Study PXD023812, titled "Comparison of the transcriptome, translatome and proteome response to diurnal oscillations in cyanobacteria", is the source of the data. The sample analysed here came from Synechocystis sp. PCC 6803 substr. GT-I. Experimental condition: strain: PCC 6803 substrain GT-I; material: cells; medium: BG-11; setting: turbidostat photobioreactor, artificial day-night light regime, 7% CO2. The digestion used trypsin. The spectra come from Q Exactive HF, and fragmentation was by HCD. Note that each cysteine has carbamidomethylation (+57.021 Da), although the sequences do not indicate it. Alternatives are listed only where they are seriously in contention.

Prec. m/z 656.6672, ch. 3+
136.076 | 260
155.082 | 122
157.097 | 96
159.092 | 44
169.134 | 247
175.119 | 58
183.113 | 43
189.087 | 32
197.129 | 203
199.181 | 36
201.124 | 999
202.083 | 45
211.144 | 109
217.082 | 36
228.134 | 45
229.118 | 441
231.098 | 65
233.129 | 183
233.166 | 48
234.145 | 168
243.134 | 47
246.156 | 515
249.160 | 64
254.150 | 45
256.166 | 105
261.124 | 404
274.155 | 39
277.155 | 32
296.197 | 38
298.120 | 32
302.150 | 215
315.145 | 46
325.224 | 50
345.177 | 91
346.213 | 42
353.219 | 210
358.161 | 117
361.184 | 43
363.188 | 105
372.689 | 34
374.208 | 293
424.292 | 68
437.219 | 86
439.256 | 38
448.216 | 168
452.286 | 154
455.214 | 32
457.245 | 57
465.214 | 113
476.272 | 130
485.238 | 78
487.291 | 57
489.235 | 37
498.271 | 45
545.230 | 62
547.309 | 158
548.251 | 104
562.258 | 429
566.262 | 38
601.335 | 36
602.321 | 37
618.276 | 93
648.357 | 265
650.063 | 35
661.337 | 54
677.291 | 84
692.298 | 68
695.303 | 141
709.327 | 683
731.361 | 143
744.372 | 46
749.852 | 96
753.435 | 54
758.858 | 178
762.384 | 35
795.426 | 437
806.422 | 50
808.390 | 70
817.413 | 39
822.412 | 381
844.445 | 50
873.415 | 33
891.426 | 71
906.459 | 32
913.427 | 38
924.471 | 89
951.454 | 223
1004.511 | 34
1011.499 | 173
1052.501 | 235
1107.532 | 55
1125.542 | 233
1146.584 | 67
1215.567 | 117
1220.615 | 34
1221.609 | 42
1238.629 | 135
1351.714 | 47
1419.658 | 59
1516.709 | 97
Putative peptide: VGVPVPGFYTELFNSDAR
Confidence: near certain, 99%
PTMs: none
Calculated mass: 1966.9789 Da
Error: +0.5 ppm
Share of listed intensity explained: 42%
Cleavages seen: 15 of 17
Precursor neutral mass: 1966.980 Da
Residues the ladder does not order: V1-G2, G7-F8
Ions assigned: 175.119 -> y(1); 246.156 -> y(2); 361.184 -> y(3); 448.216 -> y(4); 562.258 -> y(5); 709.327 -> y(6); 822.412 -> y(7); 951.454 -> y(8); 1052.501 -> y(9); 1215.567 -> y(10); 1419.658 -> y(12); 1516.709 -> y(13); 758.858 -> y(13)²⁺; 808.390 -> y(14)²⁺; 906.459 -> y(16)²⁺; 157.097 -> b(2); 256.166 -> b(3); 353.219 -> b(4); 452.286 -> b(5); 753.435 -> b(8); 1146.584 -> b(11); 545.230 -> y(5)-NH3; 692.298 -> y(6)-NH3; 749.852 -> y(13)-H2O²⁺; 325.224 -> a(4); 424.292 -> a(5); 254.150 -> int GVP; 296.197 -> int VPV; 302.150 -> int PGF; 465.214 -> int PGFY; 498.271 -> int PVPGF; 566.262 -> int PGFYT; 661.337 -> int PVPGFY; 695.303 -> int PGFYTE; 136.076 -> imm Y